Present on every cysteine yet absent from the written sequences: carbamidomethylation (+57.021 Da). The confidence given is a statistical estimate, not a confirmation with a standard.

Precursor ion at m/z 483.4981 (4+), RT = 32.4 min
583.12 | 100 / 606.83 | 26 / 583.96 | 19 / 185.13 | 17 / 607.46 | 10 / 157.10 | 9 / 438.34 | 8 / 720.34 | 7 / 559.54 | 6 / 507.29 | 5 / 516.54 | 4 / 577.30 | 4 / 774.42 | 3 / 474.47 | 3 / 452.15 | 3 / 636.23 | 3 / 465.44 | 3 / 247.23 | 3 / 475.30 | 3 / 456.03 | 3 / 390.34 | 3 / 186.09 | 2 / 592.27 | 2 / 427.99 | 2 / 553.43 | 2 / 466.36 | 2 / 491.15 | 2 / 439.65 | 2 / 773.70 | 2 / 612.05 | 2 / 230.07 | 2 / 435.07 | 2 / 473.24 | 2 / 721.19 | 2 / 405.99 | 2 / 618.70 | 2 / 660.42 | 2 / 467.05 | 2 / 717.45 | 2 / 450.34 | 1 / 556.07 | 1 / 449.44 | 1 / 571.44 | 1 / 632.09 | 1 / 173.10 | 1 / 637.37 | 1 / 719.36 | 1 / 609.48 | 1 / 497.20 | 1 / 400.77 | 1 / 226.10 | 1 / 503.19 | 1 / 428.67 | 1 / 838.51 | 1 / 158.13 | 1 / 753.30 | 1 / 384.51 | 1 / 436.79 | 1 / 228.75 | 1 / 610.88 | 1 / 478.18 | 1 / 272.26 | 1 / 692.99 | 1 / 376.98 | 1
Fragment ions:
- 507.29: y4
- 636.23: y5 +E
- 606.83: y16+++
- 185.13: b2 +LA
- 157.10: a2
- 583.12: b11++ or y15+++
- 637.37: y5 isotope
Match: LAAELNHAQESMEGYK[+6.0201]K[+6.0201] [0.99]
Modifications: a heavy SILAC label on K16 and a heavy SILAC label on K17 | Formula: C70[13C]12H131N23O28S | Monoisotopic mass: 1929.9657 Da | Mass error: -1.3 ppm | Precursor neutral mass: 1929.963 Da | Stretches of unproven order: A3-M12, G14-K17

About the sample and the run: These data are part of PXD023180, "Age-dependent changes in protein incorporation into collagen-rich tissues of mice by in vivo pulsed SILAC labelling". Sampled organism(s): Mus musculus. Bone/cartilage: DTT/IAA, 4 M GuHCl, trypsin; plasma and cryomilled skin: urea/SDS extraction, methanol/chloroform precipitation, trypsin; C18 SPE. Nano-LC (50 cm EASY-Spray, 60 min gradient) on Orbitrap Fusion Lumos or Q Exactive HF. The proteins had been digested by trypsin. Note that fragmentation was by CID. Low-resolution MS/MS; allow 0.5 m/z on fragment masses.